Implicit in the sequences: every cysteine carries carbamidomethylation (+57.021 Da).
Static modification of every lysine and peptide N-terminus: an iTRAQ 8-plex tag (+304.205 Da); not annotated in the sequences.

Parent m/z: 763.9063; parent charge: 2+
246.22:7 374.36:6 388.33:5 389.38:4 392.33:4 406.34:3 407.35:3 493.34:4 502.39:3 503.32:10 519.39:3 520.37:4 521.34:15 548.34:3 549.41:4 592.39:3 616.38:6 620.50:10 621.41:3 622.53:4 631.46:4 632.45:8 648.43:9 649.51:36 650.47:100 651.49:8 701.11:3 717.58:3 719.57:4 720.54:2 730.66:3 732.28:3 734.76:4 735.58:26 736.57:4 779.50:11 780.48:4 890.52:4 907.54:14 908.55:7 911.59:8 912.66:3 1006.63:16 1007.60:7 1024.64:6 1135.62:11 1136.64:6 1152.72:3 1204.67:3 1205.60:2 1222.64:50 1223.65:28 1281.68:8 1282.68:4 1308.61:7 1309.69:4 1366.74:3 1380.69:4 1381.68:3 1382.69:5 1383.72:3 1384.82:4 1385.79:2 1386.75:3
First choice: SEVQYIQEAR, 99%
Mods: only the fixed ones | Precursor mass error: -4.1 ppm | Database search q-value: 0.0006 | Protein: Tuftelin 1 (Tuft1, A0A0G2K7T4) | Residues: 101-110 | Order taken from the database: A9-R10
Labelled peaks: 246.22: y2 +AR, 616.38: y5 +IQE, 779.50: y6 +Y, 907.54: y7 +Q, 1006.63: y8 +V, 1135.62: y9 +E, 392.33: b1 +S, 521.34: b2 +E, 620.50: b3 +V, 911.59: b5 +QY, 1024.64: b6 +I, 1152.72: b7 +Q, 1281.68: b8 +E, 890.52: y7-NH3, 493.34: a2, 592.39: a3, 503.32: y4 or b2-H2O, 621.41: b3 M+1, 780.48: y6 M+1, 908.55: y7 M+1, 912.66: b5 M+1, 1136.64: y9 M+1, 1282.68: b8 M+1

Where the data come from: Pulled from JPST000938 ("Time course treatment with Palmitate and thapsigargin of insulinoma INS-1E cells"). Sample from Rattus rattus. Sample conditions: material: INS-1E insulinoma cells; strain: INS-1E. The proteins underwent trypsin digestion. Tandem mass spectra were obtained on LTQ Orbitrap Velos by means of CID fragmentation. The fragment scans are low resolution (about ±0.5 m/z).